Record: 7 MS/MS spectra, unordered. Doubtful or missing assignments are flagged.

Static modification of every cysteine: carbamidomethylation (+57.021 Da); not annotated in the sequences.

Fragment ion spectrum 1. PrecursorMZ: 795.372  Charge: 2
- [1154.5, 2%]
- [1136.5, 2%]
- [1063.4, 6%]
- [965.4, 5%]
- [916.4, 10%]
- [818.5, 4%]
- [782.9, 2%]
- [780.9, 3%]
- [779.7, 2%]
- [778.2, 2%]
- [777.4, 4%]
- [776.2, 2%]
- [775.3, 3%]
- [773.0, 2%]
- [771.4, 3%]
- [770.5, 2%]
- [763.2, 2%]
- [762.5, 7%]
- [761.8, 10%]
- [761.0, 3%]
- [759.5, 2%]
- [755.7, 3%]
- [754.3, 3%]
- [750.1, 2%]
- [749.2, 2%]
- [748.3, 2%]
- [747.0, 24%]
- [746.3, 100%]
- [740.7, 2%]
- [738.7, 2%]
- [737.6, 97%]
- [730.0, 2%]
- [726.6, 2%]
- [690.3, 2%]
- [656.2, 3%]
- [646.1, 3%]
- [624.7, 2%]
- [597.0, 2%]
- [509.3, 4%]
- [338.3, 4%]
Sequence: EAVNIFPEKGS(ph)YR
Estimated confidence: secure
Bonds covered: 5 of 12; Order not shown by the fragments: E1-I5, K9-S11, Y12-R13
Assigned peaks:
- [1154.5, 2%] "b11-H3PO4"
- [1136.5, 2%] "?"
- [1063.4, 6%] "y8"
- [965.4, 5%] "y8-H3PO4"
- [916.4, 10%] "y7"
- [818.5, 4%] "y7-H3PO4"
- [782.9, 2%] "?"
- [780.9, 3%] "?"
- [779.7, 2%] "?"
- [778.2, 2%] "?"
- [777.4, 4%] "?"
- [776.2, 2%] "?"
- [775.3, 3%] "?"
- [773.0, 2%] "?"
- [771.4, 3%] "b7"
- [770.5, 2%] "?"
- [763.2, 2%] "?"
- [762.5, 7%] "?"
- [761.8, 10%] "?"
- [761.0, 3%] "?"
- [759.5, 2%] "?"
- [755.7, 3%] "?"
- [754.3, 3%] "b7-NH3"
- [750.1, 2%] "?"
- [749.2, 2%] "?"
- [748.3, 2%] "?"
- [747.0, 24%] "?"
- [746.3, 100%] "p-H3PO4²⁺"
- [740.7, 2%] "?"
- [738.7, 2%] "?"
- [737.6, 97%] "?"
- [730.0, 2%] "?"
- [726.6, 2%] "?"
- [690.3, 2%] "y5"
- [656.2, 3%] "?"
- [646.1, 3%] "?"
- [624.7, 2%] "?"
- [597.0, 2%] "?"
- [509.3, 4%] "b5-H2O"
- [338.3, 4%] "y2"

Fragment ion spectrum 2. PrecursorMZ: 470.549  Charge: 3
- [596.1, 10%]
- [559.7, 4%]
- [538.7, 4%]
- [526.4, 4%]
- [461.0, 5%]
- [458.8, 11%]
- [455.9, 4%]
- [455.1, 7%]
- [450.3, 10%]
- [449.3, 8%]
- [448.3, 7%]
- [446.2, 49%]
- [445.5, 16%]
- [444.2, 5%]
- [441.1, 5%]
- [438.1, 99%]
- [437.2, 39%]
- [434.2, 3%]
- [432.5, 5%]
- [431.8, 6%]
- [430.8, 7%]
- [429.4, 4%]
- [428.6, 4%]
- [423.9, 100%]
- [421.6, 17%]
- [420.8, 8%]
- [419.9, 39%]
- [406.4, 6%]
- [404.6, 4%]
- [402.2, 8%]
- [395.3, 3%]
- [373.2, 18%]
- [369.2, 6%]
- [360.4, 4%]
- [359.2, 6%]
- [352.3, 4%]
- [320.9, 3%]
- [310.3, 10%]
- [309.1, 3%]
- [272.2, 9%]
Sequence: SRDDFRS(ph)PPPR
Estimated confidence: probable
Bonds covered: 3 of 10; Order not shown by the fragments: S1-D3, D4-P8, P10-R11
Assigned peaks:
- [596.1, 10%] "?"
- [559.7, 4%] "?"
- [538.7, 4%] "?"
- [526.4, 4%] "?"
- [461.0, 5%] "?"
- [458.8, 11%] "?"
- [455.9, 4%] "?"
- [455.1, 7%] "?"
- [450.3, 10%] "?"
- [449.3, 8%] "y4-NH3"
- [448.3, 7%] "?"
- [446.2, 49%] "?"
- [445.5, 16%] "?"
- [444.2, 5%] "?"
- [441.1, 5%] "?"
- [438.1, 99%] "p-H3PO4³⁺"
- [437.2, 39%] "?"
- [434.2, 3%] "?"
- [432.5, 5%] "?"
- [431.8, 6%] "?"
- [430.8, 7%] "?"
- [429.4, 4%] "?"
- [428.6, 4%] "?"
- [423.9, 100%] "b7-H3PO4²⁺"
- [421.6, 17%] "?"
- [420.8, 8%] "?"
- [419.9, 39%] "y7-H3PO4²⁺"
- [406.4, 6%] "?"
- [404.6, 4%] "?"
- [402.2, 8%] "?"
- [395.3, 3%] "?"
- [373.2, 18%] "?"
- [369.2, 6%] "y3"
- [360.4, 4%] "?"
- [359.2, 6%] "b3"
- [352.3, 4%] "?"
- [320.9, 3%] "?"
- [310.3, 10%] "?"
- [309.1, 3%] "?"
- [272.2, 9%] "y2"

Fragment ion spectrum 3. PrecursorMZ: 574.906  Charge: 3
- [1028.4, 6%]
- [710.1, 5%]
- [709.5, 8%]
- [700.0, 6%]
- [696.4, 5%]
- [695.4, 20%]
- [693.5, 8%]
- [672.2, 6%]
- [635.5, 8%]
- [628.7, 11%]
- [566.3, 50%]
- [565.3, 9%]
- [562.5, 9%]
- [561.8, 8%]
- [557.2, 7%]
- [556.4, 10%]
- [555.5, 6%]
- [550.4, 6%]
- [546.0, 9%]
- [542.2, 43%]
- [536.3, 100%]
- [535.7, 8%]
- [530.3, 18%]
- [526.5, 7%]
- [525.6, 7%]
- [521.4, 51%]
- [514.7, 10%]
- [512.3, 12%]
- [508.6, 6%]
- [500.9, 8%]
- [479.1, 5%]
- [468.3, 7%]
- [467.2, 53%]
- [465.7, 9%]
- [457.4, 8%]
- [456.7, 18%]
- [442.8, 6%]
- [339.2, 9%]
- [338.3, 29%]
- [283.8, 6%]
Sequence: SYHIS(ph)SSDAEVEYR
Estimated confidence: outside chance
Not ruled out: SYHISS(ph)SDAEVEYR [outside chance]; SYHISSS(ph)DAEVEYR [outside chance]; S(ph)YHISSSDAEVEYR [outside chance]
These differ only in where the modification sits.
Organism: Arabidopsis thaliana
Assigned peaks under the best match:
- [1028.4, 6%] "b9"
- [710.1, 5%] "?"
- [709.5, 8%] "?"
- [700.0, 6%] "?"
- [696.4, 5%] "y5 M+1"
- [695.4, 20%] "y5"
- [693.5, 8%] "b12²⁺"
- [672.2, 6%] "?"
- [635.5, 8%] "?"
- [628.7, 11%] "b11²⁺"
- [566.3, 50%] "y4"
- [565.3, 9%] "?"
- [562.5, 9%] "?"
- [561.8, 8%] "?"
- [557.2, 7%] "?"
- [556.4, 10%] "?"
- [555.5, 6%] "?"
- [550.4, 6%] "?"
- [546.0, 9%] "y13³⁺"
- [542.2, 43%] "p-H3PO4³⁺"
- [536.3, 100%] "?"
- [535.7, 8%] "?"
- [530.3, 18%] "b10-H3PO4²⁺"
- [526.5, 7%] "?"
- [525.6, 7%] "?"
- [521.4, 51%] "?"
- [514.7, 10%] "b9²⁺"
- [512.3, 12%] "?"
- [508.6, 6%] "?"
- [500.9, 8%] "?"
- [479.1, 5%] "b8²⁺"
- [468.3, 7%] "y3 M+1"
- [467.2, 53%] "y3"
- [465.7, 9%] "b9-H3PO4²⁺"
- [457.4, 8%] "?"
- [456.7, 18%] "?"
- [442.8, 6%] "?"
- [339.2, 9%] "?"
- [338.3, 29%] "y2"
- [283.8, 6%] "y4²⁺"

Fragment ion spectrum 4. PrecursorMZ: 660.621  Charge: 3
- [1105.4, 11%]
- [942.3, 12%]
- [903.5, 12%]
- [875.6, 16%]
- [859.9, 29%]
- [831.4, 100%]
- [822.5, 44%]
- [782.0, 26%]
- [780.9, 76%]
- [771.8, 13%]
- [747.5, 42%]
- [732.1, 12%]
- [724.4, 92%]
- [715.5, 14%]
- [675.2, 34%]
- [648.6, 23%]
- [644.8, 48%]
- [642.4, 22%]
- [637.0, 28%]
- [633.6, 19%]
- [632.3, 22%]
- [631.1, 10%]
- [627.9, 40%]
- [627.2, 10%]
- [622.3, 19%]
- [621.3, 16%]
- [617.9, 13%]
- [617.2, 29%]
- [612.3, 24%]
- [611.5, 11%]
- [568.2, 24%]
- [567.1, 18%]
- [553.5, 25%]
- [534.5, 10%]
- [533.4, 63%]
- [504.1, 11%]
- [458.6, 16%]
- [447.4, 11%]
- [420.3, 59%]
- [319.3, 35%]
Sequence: RS(ph)PDYQDYQDVITGSR
Estimated confidence: secure
Bonds covered: 7 of 15; Order not shown by the fragments: R1-D7, D10-V11, S15-R16
Assigned peaks:
- [1105.4, 11%] "b8"
- [942.3, 12%] "b7"
- [903.5, 12%] "b15²⁺ or y15-H2O²⁺"
- [875.6, 16%] "y8"
- [859.9, 29%] "b14²⁺"
- [831.4, 100%] "b13²⁺"
- [822.5, 44%] "b13-H2O²⁺"
- [782.0, 26%] "?"
- [780.9, 76%] "?"
- [771.8, 13%] "?"
- [747.5, 42%] "y7"
- [732.1, 12%] "b12-H3PO4²⁺"
- [724.4, 92%] "b11²⁺"
- [715.5, 14%] "b11-H2O²⁺"
- [675.2, 34%] "b10²⁺ or b11-H3PO4²⁺"
- [648.6, 23%] "?"
- [644.8, 48%] "?"
- [642.4, 22%] "?"
- [637.0, 28%] "?"
- [633.6, 19%] "?"
- [632.3, 22%] "?"
- [631.1, 10%] "?"
- [627.9, 40%] "p-H3PO4³⁺"
- [627.2, 10%] "?"
- [622.3, 19%] "?"
- [621.3, 16%] "?"
- [617.9, 13%] "?"
- [617.2, 29%] "b9²⁺"
- [612.3, 24%] "?"
- [611.5, 11%] "?"
- [568.2, 24%] "?"
- [567.1, 18%] "?"
- [553.5, 25%] "b8²⁺"
- [534.5, 10%] "y5 M+1"
- [533.4, 63%] "y5"
- [504.1, 11%] "?"
- [458.6, 16%] "?"
- [447.4, 11%] "?"
- [420.3, 59%] "y4"
- [319.3, 35%] "y3"

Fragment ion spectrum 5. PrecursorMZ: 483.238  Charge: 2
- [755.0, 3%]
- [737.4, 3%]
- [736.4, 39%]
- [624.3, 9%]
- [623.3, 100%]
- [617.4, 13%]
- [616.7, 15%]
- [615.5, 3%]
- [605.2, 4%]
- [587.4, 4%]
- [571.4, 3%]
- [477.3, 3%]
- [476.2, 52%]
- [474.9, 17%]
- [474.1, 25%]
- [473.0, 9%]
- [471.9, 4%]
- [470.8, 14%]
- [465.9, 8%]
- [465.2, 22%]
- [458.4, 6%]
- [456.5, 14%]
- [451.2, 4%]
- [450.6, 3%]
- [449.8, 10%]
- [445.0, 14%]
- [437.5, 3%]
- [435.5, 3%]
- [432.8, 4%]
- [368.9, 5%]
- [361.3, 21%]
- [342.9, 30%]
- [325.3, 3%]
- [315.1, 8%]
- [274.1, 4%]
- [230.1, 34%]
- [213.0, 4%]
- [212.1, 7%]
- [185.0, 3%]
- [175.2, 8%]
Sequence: DNLFDSVR
Estimated confidence: secure
Bonds covered: 6 of 7; Order not shown by the fragments: D1-N2
Assigned peaks:
- [755.0, 3%] "?"
- [737.4, 3%] "y6 M+1"
- [736.4, 39%] "y6"
- [624.3, 9%] "y5 M+1"
- [623.3, 100%] "y5"
- [617.4, 13%] "?"
- [616.7, 15%] "?"
- [615.5, 3%] "?"
- [605.2, 4%] "?"
- [587.4, 4%] "?"
- [571.4, 3%] "?"
- [477.3, 3%] "y4 M+1"
- [476.2, 52%] "y4"
- [474.9, 17%] "?"
- [474.1, 25%] "p-H2O²⁺"
- [473.0, 9%] "?"
- [471.9, 4%] "?"
- [470.8, 14%] "?"
- [465.9, 8%] "?"
- [465.2, 22%] "?"
- [458.4, 6%] "?"
- [456.5, 14%] "?"
- [451.2, 4%] "?"
- [450.6, 3%] "?"
- [449.8, 10%] "?"
- [445.0, 14%] "?"
- [437.5, 3%] "?"
- [435.5, 3%] "?"
- [432.8, 4%] "?"
- [368.9, 5%] "y6²⁺"
- [361.3, 21%] "y3"
- [342.9, 30%] "b3"
- [325.3, 3%] "b3-H2O"
- [315.1, 8%] "a3"
- [274.1, 4%] "y2"
- [230.1, 34%] "b2"
- [213.0, 4%] "?"
- [212.1, 7%] "b2-H2O"
- [185.0, 3%] "?"
- [175.2, 8%] "y1"

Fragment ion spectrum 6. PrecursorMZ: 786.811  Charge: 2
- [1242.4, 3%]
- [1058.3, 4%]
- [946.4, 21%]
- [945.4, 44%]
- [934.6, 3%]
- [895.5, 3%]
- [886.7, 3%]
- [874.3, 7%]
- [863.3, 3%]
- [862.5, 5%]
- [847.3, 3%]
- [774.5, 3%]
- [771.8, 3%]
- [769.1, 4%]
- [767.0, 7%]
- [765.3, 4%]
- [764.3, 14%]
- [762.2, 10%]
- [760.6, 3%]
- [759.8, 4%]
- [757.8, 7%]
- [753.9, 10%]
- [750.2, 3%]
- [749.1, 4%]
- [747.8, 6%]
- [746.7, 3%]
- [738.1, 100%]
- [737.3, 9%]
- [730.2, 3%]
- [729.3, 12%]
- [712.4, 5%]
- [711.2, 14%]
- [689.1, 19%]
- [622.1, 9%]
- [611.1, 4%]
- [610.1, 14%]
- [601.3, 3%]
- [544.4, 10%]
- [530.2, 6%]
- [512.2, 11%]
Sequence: YS(ph)PSIAYS(ph)PSNAR
Estimated confidence: probable
Bonds covered: 6 of 12; Order not shown by the fragments: Y1-S2, P3-S4, P9-R13
Assigned peaks:
- [1242.4, 3%] "?"
- [1058.3, 4%] "y9"
- [946.4, 21%] "y8 M+1"
- [945.4, 44%] "y8"
- [934.6, 3%] "?"
- [895.5, 3%] "?"
- [886.7, 3%] "?"
- [874.3, 7%] "y7"
- [863.3, 3%] "b7 M+1"
- [862.5, 5%] "b7"
- [847.3, 3%] "y8-H3PO4"
- [774.5, 3%] "?"
- [771.8, 3%] "?"
- [769.1, 4%] "?"
- [767.0, 7%] "?"
- [765.3, 4%] "b7-H3PO4 M+1"
- [764.3, 14%] "b7-H3PO4"
- [762.2, 10%] "?"
- [760.6, 3%] "?"
- [759.8, 4%] "?"
- [757.8, 7%] "?"
- [753.9, 10%] "?"
- [750.2, 3%] "?"
- [749.1, 4%] "?"
- [747.8, 6%] "?"
- [746.7, 3%] "?"
- [738.1, 100%] "p-H3PO4²⁺"
- [737.3, 9%] "?"
- [730.2, 3%] "?"
- [729.3, 12%] "?"
- [712.4, 5%] "y6 M+1"
- [711.2, 14%] "y6"
- [689.1, 19%] "?"
- [622.1, 9%] "y11²⁺"
- [611.1, 4%] "b5-H2O M+1"
- [610.1, 14%] "b5-H2O"
- [601.3, 3%] "b6-H3PO4"
- [544.4, 10%] "y5"
- [530.2, 6%] "b5-H3PO4"
- [512.2, 11%] "?"

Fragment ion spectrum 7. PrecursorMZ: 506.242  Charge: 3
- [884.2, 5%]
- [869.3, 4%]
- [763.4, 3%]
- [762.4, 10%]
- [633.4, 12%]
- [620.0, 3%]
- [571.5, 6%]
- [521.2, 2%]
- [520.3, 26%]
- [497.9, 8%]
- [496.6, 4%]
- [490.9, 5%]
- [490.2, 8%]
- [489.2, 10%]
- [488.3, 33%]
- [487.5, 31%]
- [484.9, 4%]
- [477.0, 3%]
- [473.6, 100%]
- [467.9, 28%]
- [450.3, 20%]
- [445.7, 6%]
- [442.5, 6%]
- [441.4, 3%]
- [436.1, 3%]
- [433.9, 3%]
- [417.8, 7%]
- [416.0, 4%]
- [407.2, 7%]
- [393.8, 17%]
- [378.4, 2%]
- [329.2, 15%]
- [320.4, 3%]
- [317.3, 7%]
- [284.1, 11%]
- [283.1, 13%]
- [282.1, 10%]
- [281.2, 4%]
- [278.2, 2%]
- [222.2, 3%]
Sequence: KS(ph)PSFQELIEMK
Estimated confidence: favoured
Not ruled out: KSPS(ph)FQELIEMK [outside chance]
These differ only in where the modification sits.
Assigned peaks under the best match:
- [884.2, 5%] "?"
- [869.3, 4%] "?"
- [763.4, 3%] "y6 M+1"
- [762.4, 10%] "y6"
- [633.4, 12%] "y5"
- [620.0, 3%] "?"
- [571.5, 6%] "b10-H3PO4²⁺"
- [521.2, 2%] "y4 M+1"
- [520.3, 26%] "y4"
- [497.9, 8%] "?"
- [496.6, 4%] "?"
- [490.9, 5%] "?"
- [490.2, 8%] "?"
- [489.2, 10%] "?"
- [488.3, 33%] "?"
- [487.5, 31%] "?"
- [484.9, 4%] "?"
- [477.0, 3%] "?"
- [473.6, 100%] "p-H3PO4³⁺"
- [467.9, 28%] "?"
- [450.3, 20%] "b8-H3PO4²⁺"
- [445.7, 6%] "y7²⁺"
- [442.5, 6%] "?"
- [441.4, 3%] "?"
- [436.1, 3%] "?"
- [433.9, 3%] "?"
- [417.8, 7%] "?"
- [416.0, 4%] "?"
- [407.2, 7%] "y3"
- [393.8, 17%] "b7-H3PO4²⁺"
- [378.4, 2%] "b6²⁺"
- [329.2, 15%] "b6-H3PO4²⁺"
- [320.4, 3%] "?"
- [317.3, 7%] "y5²⁺"
- [284.1, 11%] "?"
- [283.1, 13%] "?"
- [282.1, 10%] "?"
- [281.2, 4%] "?"
- [278.2, 2%] "y2"
- [222.2, 3%] "?"

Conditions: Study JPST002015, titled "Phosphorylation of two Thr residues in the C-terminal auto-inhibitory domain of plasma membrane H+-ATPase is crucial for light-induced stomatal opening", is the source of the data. The biological source of the sample is Arabidopsis thaliana. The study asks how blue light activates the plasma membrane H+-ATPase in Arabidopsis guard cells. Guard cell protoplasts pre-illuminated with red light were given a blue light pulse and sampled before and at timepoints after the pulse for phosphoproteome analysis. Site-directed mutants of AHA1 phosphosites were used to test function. Proteins were subjected to digestion with trypsin. The mass spectrometer used for acquisition was LTQ Orbitrap. MS2 resolution: low (0.5 m/z tolerance).